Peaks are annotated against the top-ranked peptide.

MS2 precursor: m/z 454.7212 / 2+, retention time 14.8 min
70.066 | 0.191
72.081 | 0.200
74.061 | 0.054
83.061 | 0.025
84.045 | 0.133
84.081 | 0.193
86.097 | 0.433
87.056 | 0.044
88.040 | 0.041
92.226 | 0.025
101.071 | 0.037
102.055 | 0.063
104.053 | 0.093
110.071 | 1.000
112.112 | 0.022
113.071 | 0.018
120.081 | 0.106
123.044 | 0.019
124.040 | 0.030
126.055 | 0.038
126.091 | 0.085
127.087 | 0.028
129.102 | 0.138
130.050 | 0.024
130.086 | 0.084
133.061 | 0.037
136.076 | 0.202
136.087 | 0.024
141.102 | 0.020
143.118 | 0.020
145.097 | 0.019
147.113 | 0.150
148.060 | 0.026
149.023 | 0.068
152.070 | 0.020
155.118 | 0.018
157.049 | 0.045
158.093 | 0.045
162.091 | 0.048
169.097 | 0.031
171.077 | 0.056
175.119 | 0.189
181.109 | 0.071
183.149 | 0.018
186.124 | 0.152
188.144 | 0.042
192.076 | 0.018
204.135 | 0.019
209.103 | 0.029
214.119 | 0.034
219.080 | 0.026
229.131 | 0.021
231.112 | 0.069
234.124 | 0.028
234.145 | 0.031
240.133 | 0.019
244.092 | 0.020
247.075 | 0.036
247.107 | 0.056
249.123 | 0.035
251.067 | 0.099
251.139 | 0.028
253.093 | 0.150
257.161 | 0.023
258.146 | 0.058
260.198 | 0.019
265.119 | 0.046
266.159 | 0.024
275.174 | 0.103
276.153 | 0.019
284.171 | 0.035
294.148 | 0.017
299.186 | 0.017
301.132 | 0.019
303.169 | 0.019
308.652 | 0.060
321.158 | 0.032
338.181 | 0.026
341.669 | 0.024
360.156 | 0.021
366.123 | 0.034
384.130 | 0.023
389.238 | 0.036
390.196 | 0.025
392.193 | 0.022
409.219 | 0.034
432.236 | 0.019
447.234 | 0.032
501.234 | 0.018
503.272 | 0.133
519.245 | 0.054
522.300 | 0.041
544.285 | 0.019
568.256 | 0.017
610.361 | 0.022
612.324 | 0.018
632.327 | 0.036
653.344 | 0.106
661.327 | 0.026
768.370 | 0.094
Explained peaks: 147.113 is y1; 275.174 is y2; 632.327 is y5; 519.245 is b4; 129.102 is y1-18; 130.086 is y1-17; 257.161 is y2-18; 258.146 is y2-17; 501.234 is b4-18; 102.055 is a1; 249.123 is a2; 84.045 is imm E-18; 84.081 is imm K-17; 86.097 is imm L/I; 88.040 is imm D; 101.071 is imm Q; 120.081 is imm F
Suggested sequence: EFLEDQK, 0.98
PTMs: none
Chemical formula: C40H61N9O15
Calculated mass: 907.4287 Da
Error: -1.0 ppm
Observed mass: 907.428 Da
Residues the ladder does not order: E1-F2, L3-E4
Likely co-fragmented peptide: HDMLAYR (2+), giving 175.119 is y1; 253.093 is b2; 338.181 is y2; 409.219 is y3; 522.300 is y4; 568.256 is b5; 653.344 is y5; 768.370 is y6

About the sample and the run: Taxonomy: Drosophila melanogaster. Conditions of this sample: material: larval hemolymph; genotype: fat body Mgat2-V5-TurboID (Golgi-targeted); treatment: wing disc ablation. The peptides come from proteins digested with trypsin. The measurements used Q Exactive as the mass spectrometer and HCD for fragmentation.